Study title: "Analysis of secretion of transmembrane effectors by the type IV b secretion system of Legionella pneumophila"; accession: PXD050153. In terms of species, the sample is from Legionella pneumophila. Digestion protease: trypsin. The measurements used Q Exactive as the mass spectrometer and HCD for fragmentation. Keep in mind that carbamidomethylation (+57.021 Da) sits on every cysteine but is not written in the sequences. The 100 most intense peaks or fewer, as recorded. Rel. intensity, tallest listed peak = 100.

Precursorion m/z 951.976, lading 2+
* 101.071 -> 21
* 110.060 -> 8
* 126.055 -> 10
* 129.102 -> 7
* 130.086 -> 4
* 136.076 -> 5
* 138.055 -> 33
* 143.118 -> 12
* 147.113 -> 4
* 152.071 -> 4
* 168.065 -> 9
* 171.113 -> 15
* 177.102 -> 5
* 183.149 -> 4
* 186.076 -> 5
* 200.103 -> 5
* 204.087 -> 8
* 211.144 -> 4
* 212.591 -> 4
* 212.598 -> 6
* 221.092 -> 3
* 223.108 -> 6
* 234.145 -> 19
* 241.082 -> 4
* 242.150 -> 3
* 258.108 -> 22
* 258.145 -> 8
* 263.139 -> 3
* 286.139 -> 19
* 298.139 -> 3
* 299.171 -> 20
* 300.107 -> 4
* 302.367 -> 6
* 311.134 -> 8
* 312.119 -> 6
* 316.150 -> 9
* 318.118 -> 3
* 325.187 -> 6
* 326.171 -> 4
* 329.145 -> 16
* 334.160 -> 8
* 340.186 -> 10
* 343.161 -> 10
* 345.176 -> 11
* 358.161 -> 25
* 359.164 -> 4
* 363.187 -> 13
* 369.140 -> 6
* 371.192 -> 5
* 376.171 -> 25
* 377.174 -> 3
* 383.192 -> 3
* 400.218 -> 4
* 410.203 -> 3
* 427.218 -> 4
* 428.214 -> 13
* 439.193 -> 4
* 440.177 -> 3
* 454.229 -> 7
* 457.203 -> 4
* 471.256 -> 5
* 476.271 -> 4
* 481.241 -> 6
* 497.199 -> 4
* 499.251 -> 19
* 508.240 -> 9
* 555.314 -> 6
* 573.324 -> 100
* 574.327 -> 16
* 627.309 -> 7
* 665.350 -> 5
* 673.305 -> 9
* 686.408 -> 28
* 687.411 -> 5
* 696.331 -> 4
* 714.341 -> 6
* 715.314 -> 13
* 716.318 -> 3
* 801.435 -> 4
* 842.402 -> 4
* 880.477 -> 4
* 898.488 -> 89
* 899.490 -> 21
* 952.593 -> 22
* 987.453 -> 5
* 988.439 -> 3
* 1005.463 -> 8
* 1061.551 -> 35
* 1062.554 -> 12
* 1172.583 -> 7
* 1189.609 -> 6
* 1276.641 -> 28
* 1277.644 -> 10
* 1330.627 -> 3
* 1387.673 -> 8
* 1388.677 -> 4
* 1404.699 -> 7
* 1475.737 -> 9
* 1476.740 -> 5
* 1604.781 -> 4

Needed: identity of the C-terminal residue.
Residue: lysine (K).

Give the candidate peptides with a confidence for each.
GLQEAQSQYPDLPIESK
Estimated confidence: very high
Alternative assignments: n/a

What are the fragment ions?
{"147.113": "y1", "234.145": "y2", "363.187": "y3", "476.271": "y4", "573.324": "y5", "686.408": "y6", "801.435": "y7", "898.488": "y8", "1061.551": "y9", "1189.609": "y10", "1276.641": "y11", "1404.699": "y12", "1475.737": "y13", "1604.781": "y14", "171.113": "b2", "299.171": "b3", "428.214": "b4", "499.251": "b5", "627.309": "b6", "714.341": "b7", "842.402": "b8", "1005.463": "b9", "1330.627": "b12", "129.102": "y1-H2O", "130.086": "y1-NH3", "345.176": "y3-H2O", "555.314": "y5-H2O", "880.477": "y8-H2O", "1172.583": "y10-NH3", "1387.673": "y12-NH3", "410.203": "b4-H2O", "481.241": "b5-H2O", "696.331": "b7-H2O", "987.453": "b9-H2O", "988.439": "b9-NH3", "143.118": "a2", "400.218": "a4", "471.256": "a5", "183.149": "int(LP-CO)", "200.103": "int(AQ)", "211.144": "int(LP)", "242.150": "int(LQ)", "258.108": "int(QE)", "311.134": "int(QEA-H2O)", "326.171": "int(PDL)", "329.145": "int(QEA)", "340.186": "int(PIE)", "371.192": "int(LQE)", "427.218": "int(PIES)", "457.203": "int(QEAQ)", "665.350": "int(PDLPIE)", "101.071": "Q immonium", "136.076": "Y immonium", "574.327": "y5 isotope", "687.411": "y6 isotope", "899.490": "y8 isotope", "1062.554": "y9 isotope", "1277.644": "y11 isotope", "1388.677": "y12-NH3 isotope", "1476.740": "y13 isotope"}

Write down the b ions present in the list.
b2, b3, b4, b5, b6, b7, b8, b9 and b12.

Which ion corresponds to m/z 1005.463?
Assignment for m/z 1005.463: b9, i.e. the first 9 residues (GLQEAQSQY), charge 1+.

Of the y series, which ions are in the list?
y1, y2, y3, y4, y5, y6, y7, y8, y9, y10, y11, y12, y13 and y14.